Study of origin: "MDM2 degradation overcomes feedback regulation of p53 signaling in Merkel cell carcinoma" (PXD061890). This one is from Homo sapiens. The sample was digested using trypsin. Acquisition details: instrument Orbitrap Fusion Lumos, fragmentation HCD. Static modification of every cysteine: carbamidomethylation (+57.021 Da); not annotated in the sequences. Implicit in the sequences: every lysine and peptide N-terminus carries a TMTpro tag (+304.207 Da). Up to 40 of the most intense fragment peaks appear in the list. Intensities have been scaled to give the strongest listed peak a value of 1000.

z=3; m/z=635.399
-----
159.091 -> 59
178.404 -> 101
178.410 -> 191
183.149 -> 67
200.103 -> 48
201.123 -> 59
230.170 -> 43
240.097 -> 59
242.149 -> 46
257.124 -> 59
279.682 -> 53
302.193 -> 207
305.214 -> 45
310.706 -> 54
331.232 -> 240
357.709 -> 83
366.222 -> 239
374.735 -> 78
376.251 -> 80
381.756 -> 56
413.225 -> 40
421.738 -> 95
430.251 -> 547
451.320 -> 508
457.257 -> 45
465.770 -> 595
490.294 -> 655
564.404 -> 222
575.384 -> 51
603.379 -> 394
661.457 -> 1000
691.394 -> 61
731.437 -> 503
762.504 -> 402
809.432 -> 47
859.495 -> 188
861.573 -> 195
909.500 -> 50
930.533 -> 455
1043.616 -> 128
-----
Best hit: ANLQQAIVTPLK
Conf.: 99%
Could also be: -
Molecular formula: C74[13C]14H152N18[15N]4O23
Backbone bonds with an ion: 11 of 11
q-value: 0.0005
From protein: Targeting protein for Xklp2 (TPX2, Q9ULW0)
Position in protein: 64-75
Organism: Homo sapiens
Peak identities: 661.457 (y3), 490.294 (b2), 451.320 (y1), 731.437 (b4), 930.533 (b6), 762.504 (y4), 603.379 (b3), 331.232 (y3^2), 564.404 (y2), 861.573 (y5), 859.495 (b5), 1043.616 (b7), 376.251 (b1), 257.124 (internal QQ), 201.123 (internal VT), 381.756 (y4^2), 575.384 (a3), 200.103 (internal QA), 242.149 (internal LQ), 305.214 (tag ion)